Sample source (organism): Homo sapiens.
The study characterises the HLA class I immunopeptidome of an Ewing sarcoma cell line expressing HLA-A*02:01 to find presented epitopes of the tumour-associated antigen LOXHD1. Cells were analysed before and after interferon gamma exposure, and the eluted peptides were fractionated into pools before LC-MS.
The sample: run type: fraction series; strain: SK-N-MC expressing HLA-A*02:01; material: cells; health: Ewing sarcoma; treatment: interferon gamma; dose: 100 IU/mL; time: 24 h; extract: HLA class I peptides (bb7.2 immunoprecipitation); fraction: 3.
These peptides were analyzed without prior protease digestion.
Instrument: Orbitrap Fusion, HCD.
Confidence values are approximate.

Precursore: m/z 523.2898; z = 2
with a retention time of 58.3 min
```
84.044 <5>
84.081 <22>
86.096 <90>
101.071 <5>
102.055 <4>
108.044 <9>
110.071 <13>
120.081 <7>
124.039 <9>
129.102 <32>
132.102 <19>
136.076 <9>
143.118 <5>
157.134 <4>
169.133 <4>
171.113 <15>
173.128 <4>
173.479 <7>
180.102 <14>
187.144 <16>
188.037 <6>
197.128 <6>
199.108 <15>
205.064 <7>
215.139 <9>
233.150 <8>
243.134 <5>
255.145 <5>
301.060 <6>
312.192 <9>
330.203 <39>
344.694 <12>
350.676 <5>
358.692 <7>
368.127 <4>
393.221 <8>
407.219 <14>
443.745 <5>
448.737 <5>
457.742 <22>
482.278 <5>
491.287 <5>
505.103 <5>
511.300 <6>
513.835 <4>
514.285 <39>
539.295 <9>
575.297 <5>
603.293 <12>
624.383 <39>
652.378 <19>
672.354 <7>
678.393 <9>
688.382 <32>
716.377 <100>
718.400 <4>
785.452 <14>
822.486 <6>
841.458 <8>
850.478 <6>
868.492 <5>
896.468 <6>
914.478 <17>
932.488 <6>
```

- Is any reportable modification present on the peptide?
  Yes, the peptide carries oxidation on M2.

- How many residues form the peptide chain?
  Residues: 9.

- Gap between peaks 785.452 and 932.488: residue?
  Gap of 147.036 observed, consistent with residue mass 147.035 for methionine (M) with oxidation.

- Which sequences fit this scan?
  LM[Oxidation]ERGLPTL, probability 99%

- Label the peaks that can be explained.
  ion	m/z
imm. E-H2O	84.044
imm. L/I	86.096
imm. E	102.055
y1	132.102
GL-CO internal	143.118
GL internal	171.113
b2-CH4SO	197.128
PT internal	199.108
y2-H2O	215.139
y2	233.150
y3-H2O	312.192
y3	330.203
b6^2	358.692
b7^2	407.219
b8-H2O^2	448.737
b8^2	457.742
p-CH4SO^2	491.287
p-H2O^2	514.285
b5-CH4SO	539.295
a5	575.297
b5	603.293
b6-CH4SO	652.378
a6	688.382
b6	716.377
y7	785.452
b8-CH4SO	850.478
y8-CH4SO	868.492
b8-H2O	896.468
b8	914.478
y8	932.488

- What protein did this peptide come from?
  T-complex protein 11-like protein 2 (TCP11L2, Q8N4U5), residues 404 to 412.

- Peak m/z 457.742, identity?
  m/z 457.742 is labelled b8^2, which refers to the first 8 residues (LMERGLPT), charge 2+.

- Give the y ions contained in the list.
  y1, y2, y3, y7 and y8.